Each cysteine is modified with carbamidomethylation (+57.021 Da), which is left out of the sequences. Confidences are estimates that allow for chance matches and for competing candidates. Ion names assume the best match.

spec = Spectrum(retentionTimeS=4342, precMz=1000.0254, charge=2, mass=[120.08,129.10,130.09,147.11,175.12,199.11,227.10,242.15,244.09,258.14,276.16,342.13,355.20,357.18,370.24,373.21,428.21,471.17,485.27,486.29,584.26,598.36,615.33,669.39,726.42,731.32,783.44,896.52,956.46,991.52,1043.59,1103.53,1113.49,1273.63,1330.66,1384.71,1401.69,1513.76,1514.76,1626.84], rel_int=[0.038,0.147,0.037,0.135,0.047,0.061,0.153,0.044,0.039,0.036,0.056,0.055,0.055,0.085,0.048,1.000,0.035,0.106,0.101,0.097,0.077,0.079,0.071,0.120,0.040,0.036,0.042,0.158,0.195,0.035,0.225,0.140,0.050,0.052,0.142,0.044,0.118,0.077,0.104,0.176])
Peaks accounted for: 147.11 is y1 | 276.16 is y2 | 373.21 is y3 | 486.29 is y4 | 615.33 is y5 | 956.46 is y8 | 1103.53 is y9 | 1273.63 is y11 | 1330.66 is y12 | 1401.69 is y13 | 1514.76 is y14 | 370.24 is b3 | 485.27 is b4 | 598.36 is b5 | 669.39 is b6 | 726.42 is b7 | 783.44 is b8 | 896.52 is b9 | 1043.59 is b10 | 1384.71 is b13 | 1513.76 is b14 | 1626.84 is b15 | 129.10 is y1-H2O | 130.09 is y1-NH3 | 258.14 is y2-H2O | 355.20 is y3-H2O | 199.11 is internal-PE-CO | 227.10 is internal-PE | 242.15 is internal-LQ | 244.09 is internal-QD | 342.13 is internal-PED | 357.18 is internal-LQD | 428.21 is internal-QDLA | 471.17 is internal-PEDE | 584.26 is internal-PEDEI | 120.08 is imm(F)
Rank 1: KLQDLAGGIFPEDEIPEK
Probability correct: 0.99
Alternatives: none in contention
Theoretical neutral mass: 1998.0310 Da
Precursor error: +2.6 ppm
Matched intensity: 96%
Bonds covered: 13 of 17
From protein: Ribosomal RNA processing protein 1 homolog A (RRP1, P56182)
Residues: 330-347
Species: Homo sapiens
Measured neutral mass: 1998.036 Da
Residues the ladder does not order: K1-Q3, P11-D13

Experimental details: Sampled organism(s): Homo sapiens. Sample details: material: bladder tissue; method: LC-MS/MS, Q Exactive HF. Protease: trypsin. Fragmentation = HCD.